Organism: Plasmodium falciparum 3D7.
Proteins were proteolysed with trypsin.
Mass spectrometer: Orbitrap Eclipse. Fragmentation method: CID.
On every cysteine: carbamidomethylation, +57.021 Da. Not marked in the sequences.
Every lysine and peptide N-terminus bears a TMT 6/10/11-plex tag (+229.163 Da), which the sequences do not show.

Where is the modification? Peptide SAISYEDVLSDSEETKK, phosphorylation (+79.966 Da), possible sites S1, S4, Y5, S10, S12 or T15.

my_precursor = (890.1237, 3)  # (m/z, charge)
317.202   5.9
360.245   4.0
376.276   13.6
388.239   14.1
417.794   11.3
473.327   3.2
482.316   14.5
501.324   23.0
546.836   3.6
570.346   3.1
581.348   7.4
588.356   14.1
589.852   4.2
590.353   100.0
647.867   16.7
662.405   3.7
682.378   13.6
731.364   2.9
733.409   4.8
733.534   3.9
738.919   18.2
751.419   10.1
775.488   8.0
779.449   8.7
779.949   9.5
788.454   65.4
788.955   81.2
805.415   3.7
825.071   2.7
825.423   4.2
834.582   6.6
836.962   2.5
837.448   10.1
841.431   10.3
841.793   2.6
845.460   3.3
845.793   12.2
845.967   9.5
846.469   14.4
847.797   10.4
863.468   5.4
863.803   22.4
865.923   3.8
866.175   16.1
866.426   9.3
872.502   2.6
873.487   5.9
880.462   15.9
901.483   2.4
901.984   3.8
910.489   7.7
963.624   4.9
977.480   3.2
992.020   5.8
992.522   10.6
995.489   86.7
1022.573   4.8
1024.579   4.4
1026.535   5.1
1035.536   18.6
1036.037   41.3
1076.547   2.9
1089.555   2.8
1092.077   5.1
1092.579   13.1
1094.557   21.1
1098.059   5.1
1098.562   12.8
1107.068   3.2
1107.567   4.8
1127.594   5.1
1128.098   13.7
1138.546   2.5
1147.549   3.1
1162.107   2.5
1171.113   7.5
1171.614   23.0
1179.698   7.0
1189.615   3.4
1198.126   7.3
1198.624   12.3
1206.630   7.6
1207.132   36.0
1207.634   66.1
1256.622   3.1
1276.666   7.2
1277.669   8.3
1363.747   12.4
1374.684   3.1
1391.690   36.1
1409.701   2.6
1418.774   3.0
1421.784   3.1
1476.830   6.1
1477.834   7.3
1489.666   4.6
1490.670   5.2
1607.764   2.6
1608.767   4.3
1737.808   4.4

SAISYEDVLS[Phospho]DSEETKK, with S10 as the site. With the modification on S10 there is a fit to y6²⁺ at 590.353, y7²⁺ at 647.867 and y6 at 1179.698; with it on S12 there is not. b7 at 995.489, b8 at 1094.557 and b9 at 1207.634 can be matched with the modification on S10, but not with it on Y5. Evidence: y4²⁺ at 482.316, y6²⁺ at 590.353 and y7²⁺ at 647.867. Fits S10. Does not fit T15.

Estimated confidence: confident, 98%
Matched peaks: {"376.276": "y1", "733.534": "y2", "834.582": "y3", "417.794": "y3²⁺", "963.624": "y4", "482.316": "y4²⁺", "546.836": "y5²⁺", "1179.698": "y6", "590.353": "y6²⁺", "647.867": "y7²⁺", "731.364": "y8²⁺", "837.448": "y10²⁺", "317.202": "b1", "388.239": "b2", "501.324": "b3", "588.356": "b4", "751.419": "b5", "880.462": "b6", "995.489": "b7", "1094.557": "b8", "1207.634": "b9", "1489.666": "b11", "581.348": "y6-H2O²⁺", "1363.747": "y8-H3PO4", "682.378": "y8-H3PO4²⁺", "1476.830": "y9-H3PO4", "738.919": "y9-H3PO4²⁺", "788.454": "y10-H3PO4²⁺", "845.967": "y11-H3PO4²⁺", "910.489": "y12-H3PO4²⁺", "992.020": "y13-H3PO4²⁺", "1035.536": "y14-H3PO4²⁺", "1092.077": "y15-H3PO4²⁺", "1127.594": "y16-H3PO4²⁺", "570.346": "b4-H2O", "733.409": "b5-H2O", "977.480": "b7-H2O", "1076.547": "b8-H2O", "1276.666": "b10-H3PO4", "1391.690": "b11-H3PO4", "1607.764": "b13-H3PO4", "1098.059": "b16-H3PO4²⁺", "360.245": "a2", "473.327": "a3", "788.955": "y10-H3PO4²⁺ 13C", "846.469": "y11-H3PO4²⁺ 13C", "992.522": "y13-H3PO4²⁺ 13C", "1036.037": "y14-H3PO4²⁺ 13C", "1098.562": "b16-H3PO4²⁺ 13C", "1277.669": "b10-H3PO4 13C", "1477.834": "y9-H3PO4 13C", "1490.670": "b11 13C", "1608.767": "b13-H3PO4 13C"}